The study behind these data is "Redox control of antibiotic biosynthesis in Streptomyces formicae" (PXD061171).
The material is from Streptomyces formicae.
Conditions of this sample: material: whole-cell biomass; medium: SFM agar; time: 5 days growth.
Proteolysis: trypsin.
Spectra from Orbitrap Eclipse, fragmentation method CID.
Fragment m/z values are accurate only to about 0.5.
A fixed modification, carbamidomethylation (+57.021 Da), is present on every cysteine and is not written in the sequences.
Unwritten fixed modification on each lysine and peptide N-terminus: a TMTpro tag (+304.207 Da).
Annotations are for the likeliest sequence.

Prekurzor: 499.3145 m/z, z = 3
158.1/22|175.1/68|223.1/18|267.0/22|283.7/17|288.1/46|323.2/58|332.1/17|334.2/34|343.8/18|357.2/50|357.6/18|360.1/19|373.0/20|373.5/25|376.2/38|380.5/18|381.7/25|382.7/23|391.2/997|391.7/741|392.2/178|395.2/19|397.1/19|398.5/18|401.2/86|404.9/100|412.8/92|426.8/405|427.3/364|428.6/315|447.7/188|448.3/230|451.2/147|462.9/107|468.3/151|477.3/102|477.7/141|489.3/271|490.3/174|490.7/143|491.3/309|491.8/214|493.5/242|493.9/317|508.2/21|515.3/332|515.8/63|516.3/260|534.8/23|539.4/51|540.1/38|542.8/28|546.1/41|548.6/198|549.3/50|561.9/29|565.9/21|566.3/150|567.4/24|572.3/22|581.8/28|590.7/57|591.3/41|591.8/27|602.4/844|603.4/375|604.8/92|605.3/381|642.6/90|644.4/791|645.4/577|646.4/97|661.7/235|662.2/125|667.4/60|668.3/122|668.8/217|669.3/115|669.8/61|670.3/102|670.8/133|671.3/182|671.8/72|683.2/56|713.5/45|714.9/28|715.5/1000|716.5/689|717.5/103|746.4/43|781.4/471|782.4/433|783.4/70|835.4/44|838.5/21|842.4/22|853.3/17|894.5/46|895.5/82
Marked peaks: y1 = 175.1, y2 = 288.1, y3 = 401.2, y4 = 515.3, y5 = 644.4, y6 = 781.4, y6²⁺ = 391.2, y7 = 894.5, y7²⁺ = 447.7, b1 = 376.2, b2 = 489.3, b3 = 602.4, b4 = 715.5, b5²⁺ = 426.8, b6²⁺ = 491.3, b7²⁺ = 548.6, b8²⁺ = 605.3, b9²⁺ = 661.7, y1-NH3 = 158.1, parent-H2O³⁺ = 493.5, b3 isotope = 603.4
Top candidate: ALLLHENLLR (prob. 99%)
Modifications: only the fixed ones; Elemental formula: C62[13C]7H119N17[15N]2O17; Matched intensity: 46%; Bond coverage: 9 of 9; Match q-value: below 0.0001; From protein: Amidohydrolase-related domain-containing protein (KY5_0294c, A0A291Q146); Measured neutral mass: 1494.922 Da